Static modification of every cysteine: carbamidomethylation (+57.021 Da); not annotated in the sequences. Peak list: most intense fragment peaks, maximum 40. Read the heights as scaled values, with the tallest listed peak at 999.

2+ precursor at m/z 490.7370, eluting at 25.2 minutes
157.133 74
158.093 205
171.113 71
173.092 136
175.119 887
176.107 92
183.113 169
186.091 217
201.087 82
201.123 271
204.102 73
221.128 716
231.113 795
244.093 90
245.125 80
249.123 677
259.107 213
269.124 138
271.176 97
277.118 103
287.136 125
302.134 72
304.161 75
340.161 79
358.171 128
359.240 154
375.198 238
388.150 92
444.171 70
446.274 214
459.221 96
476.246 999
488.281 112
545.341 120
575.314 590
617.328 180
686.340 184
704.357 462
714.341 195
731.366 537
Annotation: 476.246 = y4, 175.119 = y1, 249.123 = a2, 575.314 = y5, 704.357 = y6, 201.123 = int VT, 375.198 = y3, 259.107 = b2-18, 158.093 = y1-17, 686.340 = y6-18, 183.113 = int VT-18, 173.092 = int TA, 358.171 = y3-17, 287.136 = y2-17, 277.118 = b2, 459.221 = y4-17, 388.150 = b3-18, 201.087 = int AE, 304.161 = y2, 302.134 = int TAE
Peptide matches:
* EFEVTAER (0.99)
Chemical formula: C42H65N11O16
Monoisotopic mass: 979.4611 Da
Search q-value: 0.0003
Source protein: ATP-dependent RNA helicase DDX42 (MMYC01_200648, A0A175WGF8)
Location: 117-124
Order not fixed by the main ion series: E1-F2

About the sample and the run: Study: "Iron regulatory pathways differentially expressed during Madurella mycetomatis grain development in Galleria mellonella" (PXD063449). The sample was taken from Madurella mycetomatis. Sample conditions: strain: MM55; material: mycelia; treatment: iron limitation; time: 7 days; medium: iron-deplete yeast nitrogen base with glucose and glutamine, pH 6.5; extract: SDS lysate, FASP tryptic digest. Peptides were produced with trypsin as the protease. Instrument: Q Exactive (fragmentation by HCD).